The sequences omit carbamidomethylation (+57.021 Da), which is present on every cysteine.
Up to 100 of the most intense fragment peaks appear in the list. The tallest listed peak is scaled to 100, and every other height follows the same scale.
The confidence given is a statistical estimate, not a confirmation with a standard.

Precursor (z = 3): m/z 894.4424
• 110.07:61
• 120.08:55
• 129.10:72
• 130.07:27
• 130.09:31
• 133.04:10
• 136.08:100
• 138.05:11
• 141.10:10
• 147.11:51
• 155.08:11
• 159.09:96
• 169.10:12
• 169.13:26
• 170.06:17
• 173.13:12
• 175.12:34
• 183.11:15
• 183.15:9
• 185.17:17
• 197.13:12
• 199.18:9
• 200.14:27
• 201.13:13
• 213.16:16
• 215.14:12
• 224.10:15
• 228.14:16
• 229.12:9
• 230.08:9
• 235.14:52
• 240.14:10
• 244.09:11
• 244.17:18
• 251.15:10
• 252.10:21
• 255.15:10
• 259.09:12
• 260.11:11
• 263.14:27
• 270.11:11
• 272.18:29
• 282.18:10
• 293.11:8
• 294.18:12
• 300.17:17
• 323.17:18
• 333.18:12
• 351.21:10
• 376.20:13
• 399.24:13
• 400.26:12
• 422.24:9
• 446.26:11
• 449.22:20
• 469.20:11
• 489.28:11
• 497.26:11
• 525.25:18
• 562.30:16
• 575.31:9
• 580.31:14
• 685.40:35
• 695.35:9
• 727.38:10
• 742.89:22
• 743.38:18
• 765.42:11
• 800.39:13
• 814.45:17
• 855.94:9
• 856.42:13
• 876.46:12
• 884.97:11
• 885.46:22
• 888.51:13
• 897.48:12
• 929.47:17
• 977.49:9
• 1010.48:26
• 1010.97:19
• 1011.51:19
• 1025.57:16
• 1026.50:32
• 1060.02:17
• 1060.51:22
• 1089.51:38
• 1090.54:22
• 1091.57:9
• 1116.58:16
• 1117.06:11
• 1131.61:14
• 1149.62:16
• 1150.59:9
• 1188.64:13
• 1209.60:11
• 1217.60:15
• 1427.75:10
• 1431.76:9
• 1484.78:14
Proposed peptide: YVWLVYEQDGPLKCDEPVLSNR via the M+1 peak
Est. probability: 90%
Close rivals: -
PTMs: only the fixed ones | Formula: C121H182N30O37S | Monoisotopic mass: 2679.3003 Da | Explained intensity: 34% | Bond coverage: 15 of 21
Fragment assignments: 175.12 -> y1; 376.20 -> y3; 489.28 -> y4; 685.40 -> y6; 814.45 -> y7; 929.47 -> y8; 1089.51 -> y9; 1217.60 -> y10; 1427.75 -> y12; 1484.78 -> y13; 742.89 -> y13^2; 800.39 -> y14^2; 1010.48 -> y17^2; 1060.02 -> y18^2; 1116.58 -> y19^2; 1209.60 -> y20^2; 263.14 -> b2; 449.22 -> b3; 562.30 -> b4; 235.14 -> a2; 270.11 -> internal DGP; 399.24 -> internal VWL; 133.04 -> immonium C(cam); 136.08 -> immonium Y; 159.09 -> immonium W
Another precursor seems to contribute: QVEELYHSLLELGEK, 2+, precursor 893.97. Ions: 147.11 -> y1; 228.14 -> b2; 333.18 -> y3; 446.26 -> y4; 575.31 -> y5; 888.51 -> y8; 1025.57 -> y9; 1188.64 -> y10

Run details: The sample is from Oryctolagus cuniculus. Recorded for this sample: material: brain-derived extracellular vesicles. Proteins were digested with trypsin. What were the spectra measured on? Orbitrap Exploris 240.